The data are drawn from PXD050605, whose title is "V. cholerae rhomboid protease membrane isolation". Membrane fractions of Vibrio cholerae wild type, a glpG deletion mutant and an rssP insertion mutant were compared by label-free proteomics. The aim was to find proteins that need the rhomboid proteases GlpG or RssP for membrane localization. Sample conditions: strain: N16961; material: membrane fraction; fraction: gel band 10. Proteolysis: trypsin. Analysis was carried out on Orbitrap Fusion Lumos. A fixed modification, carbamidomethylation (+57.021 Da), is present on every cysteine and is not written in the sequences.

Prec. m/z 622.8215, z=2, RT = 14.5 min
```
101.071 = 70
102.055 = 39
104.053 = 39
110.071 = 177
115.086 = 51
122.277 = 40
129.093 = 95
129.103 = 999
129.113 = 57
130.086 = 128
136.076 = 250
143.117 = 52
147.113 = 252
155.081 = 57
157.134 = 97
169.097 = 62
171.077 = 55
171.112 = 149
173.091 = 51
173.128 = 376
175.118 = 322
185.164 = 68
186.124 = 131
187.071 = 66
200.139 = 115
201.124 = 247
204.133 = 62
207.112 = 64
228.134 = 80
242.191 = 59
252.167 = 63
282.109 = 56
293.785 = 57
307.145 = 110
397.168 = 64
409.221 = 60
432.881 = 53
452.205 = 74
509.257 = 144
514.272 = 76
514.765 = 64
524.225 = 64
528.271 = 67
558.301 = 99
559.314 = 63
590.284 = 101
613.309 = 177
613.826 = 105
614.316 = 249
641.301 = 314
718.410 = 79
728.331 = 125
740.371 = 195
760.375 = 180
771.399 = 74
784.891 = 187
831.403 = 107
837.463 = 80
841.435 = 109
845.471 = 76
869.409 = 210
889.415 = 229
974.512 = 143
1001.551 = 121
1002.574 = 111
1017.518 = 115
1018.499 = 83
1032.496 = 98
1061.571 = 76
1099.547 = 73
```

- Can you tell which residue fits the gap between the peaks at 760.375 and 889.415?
  The gap is 129.040, which matches glutamate (E), residue mass 129.043.

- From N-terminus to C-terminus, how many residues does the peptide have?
  Residues: 10.

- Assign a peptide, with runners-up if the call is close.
  NLKEFSHVDR (prob. 99%)

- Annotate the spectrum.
  Imm-E	102.055
Imm-H	110.071
Imm-R	129.113
y1+	175.118
a2+	200.139
b2+	228.134
y8++	509.257
y5+	613.309
prec-H2O++	613.826
prec-NH3++	614.316
y6+	760.375
y7+	889.415
y8+	1017.518